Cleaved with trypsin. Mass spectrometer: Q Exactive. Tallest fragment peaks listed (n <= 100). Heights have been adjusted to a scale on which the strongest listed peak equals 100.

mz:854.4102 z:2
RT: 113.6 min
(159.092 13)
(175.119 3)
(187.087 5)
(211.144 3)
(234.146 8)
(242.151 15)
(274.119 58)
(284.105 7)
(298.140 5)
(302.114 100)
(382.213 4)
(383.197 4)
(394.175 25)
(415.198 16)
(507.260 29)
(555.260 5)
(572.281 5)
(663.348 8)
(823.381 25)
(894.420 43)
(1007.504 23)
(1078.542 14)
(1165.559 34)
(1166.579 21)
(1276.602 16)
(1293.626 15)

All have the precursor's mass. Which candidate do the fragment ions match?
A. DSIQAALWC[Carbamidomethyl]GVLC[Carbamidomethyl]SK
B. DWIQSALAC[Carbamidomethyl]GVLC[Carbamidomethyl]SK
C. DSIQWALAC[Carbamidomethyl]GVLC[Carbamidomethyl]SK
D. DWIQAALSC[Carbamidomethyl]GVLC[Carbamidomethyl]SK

The answer is B.

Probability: 0.99
Fragment assignments:
ion	m/z
b2	302.114
a2	274.119
y8	894.420
y11	1165.559
y4	507.260
y3	394.175
y7	823.381
y9	1007.504
b3	415.198
y12-NH3	1276.602
IQ internal	242.151
y12	1293.626
y10	1078.542
Imm-W	159.092
y6	663.348
y2	234.146
b2-H2O	284.105